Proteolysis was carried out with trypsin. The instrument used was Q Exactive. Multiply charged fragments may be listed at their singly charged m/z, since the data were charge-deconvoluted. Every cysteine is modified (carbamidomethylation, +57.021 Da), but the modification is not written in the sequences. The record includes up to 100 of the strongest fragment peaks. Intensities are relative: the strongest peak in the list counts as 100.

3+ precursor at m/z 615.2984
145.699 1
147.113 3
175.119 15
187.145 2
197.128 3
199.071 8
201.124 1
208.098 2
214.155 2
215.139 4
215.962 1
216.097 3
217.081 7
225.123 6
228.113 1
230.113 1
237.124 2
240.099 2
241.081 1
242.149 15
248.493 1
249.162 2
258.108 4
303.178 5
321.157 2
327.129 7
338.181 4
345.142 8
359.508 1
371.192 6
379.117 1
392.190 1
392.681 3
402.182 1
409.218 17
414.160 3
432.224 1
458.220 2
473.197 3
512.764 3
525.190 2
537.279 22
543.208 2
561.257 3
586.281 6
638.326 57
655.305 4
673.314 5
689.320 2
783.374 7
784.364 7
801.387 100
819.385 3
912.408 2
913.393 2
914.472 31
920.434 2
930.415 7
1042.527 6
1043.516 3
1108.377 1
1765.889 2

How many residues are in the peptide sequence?
15 residues.

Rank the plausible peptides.
LQESQSEQIYTQAYR
Probability correct: 99%
Alternatives: -

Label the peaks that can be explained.
801.387,y6+
638.326,y5+
914.472,y7+
537.279,y4+
409.218,y3+
242.149,b2+
175.119,y1+
345.142,internal QES
199.071,internal ES-H2O
327.129,internal QES-H2O
784.364,y6-NH3+
783.374,y6-H2O+
930.415,b8+
217.081,internal ES
1042.527,y8+
371.192,b3+
586.281,b5+
225.123,b2-NH3+
673.314,b6+
258.108,internal QE
338.181,y2+
655.305,b6-H2O+
216.097,internal SQ
392.681,y6-NH3++
512.764,y8-H2O++
473.197,internal QESQ
240.099,internal QE-H2O
912.408,b8-H2O+
913.393,b8-NH3+
458.220,b4+
214.155,a2+
321.157,y2-NH3+
230.113,internal TQ
392.190,y3-NH3+

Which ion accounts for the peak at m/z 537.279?
m/z 537.279 is y4+: the last 4 residues (QAYR), charge 1+.